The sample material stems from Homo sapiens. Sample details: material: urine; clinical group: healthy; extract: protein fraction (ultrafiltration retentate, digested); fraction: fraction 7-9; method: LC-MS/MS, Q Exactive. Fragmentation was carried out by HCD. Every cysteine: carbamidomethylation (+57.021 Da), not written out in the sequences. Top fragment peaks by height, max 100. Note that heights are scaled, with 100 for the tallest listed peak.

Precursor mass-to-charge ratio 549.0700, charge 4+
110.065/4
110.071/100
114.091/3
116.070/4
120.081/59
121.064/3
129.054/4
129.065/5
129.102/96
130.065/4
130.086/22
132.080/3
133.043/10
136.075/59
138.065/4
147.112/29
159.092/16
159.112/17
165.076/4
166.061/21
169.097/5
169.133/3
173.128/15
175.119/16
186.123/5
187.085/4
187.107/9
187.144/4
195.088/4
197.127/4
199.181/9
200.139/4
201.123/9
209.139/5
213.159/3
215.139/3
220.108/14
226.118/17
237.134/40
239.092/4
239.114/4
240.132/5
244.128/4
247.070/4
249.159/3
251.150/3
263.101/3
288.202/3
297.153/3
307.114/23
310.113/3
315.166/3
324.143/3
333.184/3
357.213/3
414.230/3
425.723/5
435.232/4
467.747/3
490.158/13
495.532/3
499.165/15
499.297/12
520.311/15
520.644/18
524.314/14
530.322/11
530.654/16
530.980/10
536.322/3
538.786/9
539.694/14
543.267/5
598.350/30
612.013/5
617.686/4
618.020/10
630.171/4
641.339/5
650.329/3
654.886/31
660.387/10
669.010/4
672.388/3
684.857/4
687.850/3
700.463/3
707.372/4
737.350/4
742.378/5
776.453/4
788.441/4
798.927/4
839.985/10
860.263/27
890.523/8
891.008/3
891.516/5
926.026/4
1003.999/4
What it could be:
  VDKATGANKIVLRDNVPNLR (confidence 90%)
Mods: none
Elemental formula: C94H165N31O29
Calculated mass: 2192.2389 Da
Precursor error: +5.4 ppm
Intensity explained: 13%
Cleavages seen: 9 of 19
Peak labels: y1 = 175.12, a2 = 187.11, y2 = 288.20, b4 = 414.23, y4 = 499.30, y10²⁺ = 598.35, y17³⁺ = 617.69, y11²⁺ = 654.89, y18³⁺ = 660.39, y15²⁺ = 839.99, y16²⁺ = 890.52, y17²⁺ = 926.03